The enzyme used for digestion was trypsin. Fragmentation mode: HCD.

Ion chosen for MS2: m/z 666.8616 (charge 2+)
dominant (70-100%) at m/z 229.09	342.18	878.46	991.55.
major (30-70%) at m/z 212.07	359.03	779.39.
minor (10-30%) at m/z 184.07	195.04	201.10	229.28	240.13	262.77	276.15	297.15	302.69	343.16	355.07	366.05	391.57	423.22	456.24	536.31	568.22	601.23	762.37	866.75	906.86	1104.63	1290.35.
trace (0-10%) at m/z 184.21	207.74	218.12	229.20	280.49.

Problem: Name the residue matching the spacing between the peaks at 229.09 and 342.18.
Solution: That is a gap of 113.09, so it matches leucine or isoleucine (L/I) (residue mass 113.08).

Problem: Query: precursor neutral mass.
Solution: Subtract 1.00728 from the m/z and multiply the result by 2: 1331.709 Da.

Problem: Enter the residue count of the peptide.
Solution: A total of 11 residues.

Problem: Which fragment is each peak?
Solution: 276.15 y2 +EK, 423.22 y3 +F, 536.31 y4 +L, 779.39 y6 +QD, 878.46 y7 +V, 991.55 y8 +I, 1104.63 y9 +L, 229.09 b2 +NN, 342.18 b3 +L, 762.37 y6-17, 212.07 b2-17, 201.10 a2, 343.16 internal VQD, 456.24 internal IVQD

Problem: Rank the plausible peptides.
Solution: NNLIVQDLFEK
Assignment confidence: 0.99
Competing matches: nothing close

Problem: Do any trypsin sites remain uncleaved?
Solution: It has none.